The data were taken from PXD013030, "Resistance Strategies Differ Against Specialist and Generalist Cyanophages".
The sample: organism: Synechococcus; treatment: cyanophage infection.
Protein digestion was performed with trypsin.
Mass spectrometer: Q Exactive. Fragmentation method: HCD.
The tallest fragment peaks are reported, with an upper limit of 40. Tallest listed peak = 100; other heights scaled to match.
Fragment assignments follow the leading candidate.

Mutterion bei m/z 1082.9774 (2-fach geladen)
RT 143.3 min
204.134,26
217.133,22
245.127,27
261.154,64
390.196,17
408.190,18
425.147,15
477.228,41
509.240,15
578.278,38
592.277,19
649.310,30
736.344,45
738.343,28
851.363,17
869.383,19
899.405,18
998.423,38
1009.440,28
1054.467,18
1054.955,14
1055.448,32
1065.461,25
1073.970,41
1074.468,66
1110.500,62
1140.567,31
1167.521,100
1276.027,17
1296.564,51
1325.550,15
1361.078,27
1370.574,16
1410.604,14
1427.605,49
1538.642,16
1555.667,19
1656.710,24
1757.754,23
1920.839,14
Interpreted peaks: 204.134 [y1 +K(+57.02)]; 261.154 [y2 +G]; 390.196 [y3 +E]; 477.228 [y4 +S]; 578.278 [y5 +T]; 649.310 [y6 +A]; 736.344 [y7 +S]; 899.405 [y8 +Y]; 1110.500 [y10 +PN]; 1167.521 [y11 +G]; 1296.564 [y12 +E]; 1427.605 [y13 +M]; 1555.667 [y14 +Q]; 1656.710 [y15 +T]; 1757.754 [y16 +T]; 1009.440 [y18^2+ +PY]; 245.127 [b2 +FP]; 408.190 [b3 +Y]; 509.240 [b4 +T]; 738.343 [b6 +TQ]; 869.383 [b7 +M]; 998.423 [b8 +E]; 1055.448 [b9 +G]; 1538.642 [y14-NH3]; 592.277 [b5-H2O]; 217.133 [a2]; 1073.970 [precursor-H2O^2+]; 1074.468 [precursor-NH3^2+]
Proposed peptide: FPYTTQMEGPNYSATSEGK(+57.02)
Certainty: 70%
Other possibilities: FPYTTQMEGPNYSATSE(+57.02)GK (prob. 5%)